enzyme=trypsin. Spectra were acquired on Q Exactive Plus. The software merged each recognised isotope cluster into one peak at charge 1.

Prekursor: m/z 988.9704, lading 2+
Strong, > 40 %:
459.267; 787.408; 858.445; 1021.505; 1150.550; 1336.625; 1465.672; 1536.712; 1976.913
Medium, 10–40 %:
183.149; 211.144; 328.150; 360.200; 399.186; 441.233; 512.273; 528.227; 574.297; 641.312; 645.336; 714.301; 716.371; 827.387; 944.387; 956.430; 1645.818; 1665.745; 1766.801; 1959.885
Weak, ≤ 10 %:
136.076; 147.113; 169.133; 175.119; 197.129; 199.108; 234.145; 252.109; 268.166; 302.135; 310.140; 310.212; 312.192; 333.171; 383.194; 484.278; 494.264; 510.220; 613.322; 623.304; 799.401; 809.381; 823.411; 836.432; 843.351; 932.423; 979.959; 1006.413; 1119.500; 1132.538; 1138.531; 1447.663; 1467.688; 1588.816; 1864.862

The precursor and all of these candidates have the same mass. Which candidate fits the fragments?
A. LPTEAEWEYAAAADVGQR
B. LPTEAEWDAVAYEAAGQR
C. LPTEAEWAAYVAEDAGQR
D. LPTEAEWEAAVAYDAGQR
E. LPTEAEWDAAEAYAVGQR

Answer: A (LPTEAEWEYAAAADVGQR).

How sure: 99%
Peaks accounted for: 136.076 immonium Y; 175.119 y(1); 183.149 a(2); 199.108 int. PT; 211.144 b(2); 302.135 int. TEA; 310.140 int. PTE-H2O; 312.192 b(3); 328.150 int. PTE; 360.200 y(3); 399.186 int. PTEA; 441.233 b(4); 459.267 y(4); 484.278 a(5); 494.264 b(5)-H2O; 512.273 b(5); 528.227 int. PTEAE; 574.297 y(5); 613.322 a(6); 623.304 b(6)-H2O; 641.312 b(6); 645.336 y(6); 716.371 y(7); 787.408 y(8); 799.401 a(7); 809.381 b(7)-H2O; 827.387 b(7); 858.445 y(9); 932.423 y(17)^2+; 956.430 b(8); 979.959 precursor-H2O^2+; 1021.505 y(10); 1119.500 b(9); 1132.538 y(11)-H2O; 1150.550 y(11); 1336.625 y(12); 1447.663 y(13)-H2O; 1465.672 y(13); 1536.712 y(14); 1665.745 y(15); 1766.801 y(16)